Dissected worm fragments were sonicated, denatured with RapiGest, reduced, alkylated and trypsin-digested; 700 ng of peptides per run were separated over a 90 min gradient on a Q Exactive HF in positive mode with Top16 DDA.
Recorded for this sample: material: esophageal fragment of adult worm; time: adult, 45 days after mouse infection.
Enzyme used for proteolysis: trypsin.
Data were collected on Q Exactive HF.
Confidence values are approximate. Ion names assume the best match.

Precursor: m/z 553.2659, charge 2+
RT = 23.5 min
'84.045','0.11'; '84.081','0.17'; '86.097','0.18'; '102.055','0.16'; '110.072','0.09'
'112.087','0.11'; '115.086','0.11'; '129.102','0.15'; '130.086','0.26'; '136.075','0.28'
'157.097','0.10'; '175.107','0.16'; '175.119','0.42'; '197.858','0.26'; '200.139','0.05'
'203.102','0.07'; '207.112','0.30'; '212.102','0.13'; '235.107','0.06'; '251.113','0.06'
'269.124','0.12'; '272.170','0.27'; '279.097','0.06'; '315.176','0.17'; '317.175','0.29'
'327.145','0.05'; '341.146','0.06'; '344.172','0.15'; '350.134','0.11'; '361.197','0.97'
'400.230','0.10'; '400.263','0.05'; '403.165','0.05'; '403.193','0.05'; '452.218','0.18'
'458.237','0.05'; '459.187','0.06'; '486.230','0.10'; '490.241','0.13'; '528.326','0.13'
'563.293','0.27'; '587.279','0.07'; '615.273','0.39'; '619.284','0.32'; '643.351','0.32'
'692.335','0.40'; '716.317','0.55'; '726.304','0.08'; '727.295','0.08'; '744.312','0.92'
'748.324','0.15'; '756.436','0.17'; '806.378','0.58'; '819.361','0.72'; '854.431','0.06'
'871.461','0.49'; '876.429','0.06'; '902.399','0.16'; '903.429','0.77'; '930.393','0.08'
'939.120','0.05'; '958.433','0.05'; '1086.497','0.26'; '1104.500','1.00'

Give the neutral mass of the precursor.
Using (m/z − 1.00728) × 2, the mass is 1104.517 Da.

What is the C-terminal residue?
That is arginine (R).

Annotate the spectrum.
903.429,y7
806.378,y6
175.119,y1
692.335,y5
136.075,Y immonium
272.170,y2
563.293,y4
452.218,y7(2+)
102.055,E immonium
175.107,a2
84.045,E-H2O immonium
112.087,R-NH3 immonium
400.230,y3
203.102,b2
341.146,int PNE

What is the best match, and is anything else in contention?
TTPNEYQPR [very high]
Probable co-eluting peptide: ERAEEEWR/2 at m/z 552.76, with y2 361.197, b4 486.230, y3 490.241, b5 615.273, y4 619.284, b6 744.312, y5 748.324, y6 819.361, b7 930.393